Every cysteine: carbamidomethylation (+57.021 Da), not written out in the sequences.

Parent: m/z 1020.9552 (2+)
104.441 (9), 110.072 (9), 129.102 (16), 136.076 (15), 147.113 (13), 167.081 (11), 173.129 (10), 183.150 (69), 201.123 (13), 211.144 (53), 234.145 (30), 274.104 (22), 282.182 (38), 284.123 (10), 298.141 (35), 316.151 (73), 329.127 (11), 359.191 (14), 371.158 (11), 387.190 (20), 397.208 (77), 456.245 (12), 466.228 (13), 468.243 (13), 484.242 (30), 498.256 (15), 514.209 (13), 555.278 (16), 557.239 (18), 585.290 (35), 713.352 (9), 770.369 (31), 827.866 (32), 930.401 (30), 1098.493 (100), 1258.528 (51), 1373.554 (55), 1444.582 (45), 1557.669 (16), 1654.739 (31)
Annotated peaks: 1098.493 -> y10, 397.208 -> y3, 316.151 -> b3, 183.150 -> int PL-CO, 1373.554 -> y12, 211.144 -> int PL, 1258.528 -> y11, 1444.582 -> y13, 282.182 -> int APL, 298.141 -> b3-H2O, 585.290 -> y5, 827.866 -> y15^2+, 1654.739 -> y15, 770.369 -> y7, 930.401 -> y8, 234.145 -> y2, 484.242 -> b5, 274.104 -> int SDA, 387.190 -> b4, 557.239 -> int PLADC, 129.102 -> y1-H2O, 1557.669 -> y14, 136.076 -> imm(Y), 498.256 -> y4, 359.191 -> a4, 201.123 -> b2, 147.113 -> y1, 514.209 -> int PACGQ, 466.228 -> b5-H2O, 456.245 -> a5, 371.158 -> int SDAP, 329.127 -> int CPA, 173.129 -> a2, 284.123 -> int DAP, 713.352 -> y6
Best candidate: ISDAPLADCPACGQSTYSK (0.99)
Modifications: only the fixed ones
Chemical formula: C84H133N23O32S2
Theoretical neutral mass: 2039.8928 Da
Matched intensity: 95%
Bonds covered: 16 of 18
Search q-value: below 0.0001
Protein: Zinc ribbon domain protein (L490_4970, A0ABR4RFV3)
Position in protein: 21-39
Order not shown by the fragments: I1-S2, P10-A11

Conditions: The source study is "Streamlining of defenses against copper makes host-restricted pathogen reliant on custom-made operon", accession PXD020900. Sample species: Bordetella bronchiseptica. Digestion protease: trypsin. Instrument: Q Exactive.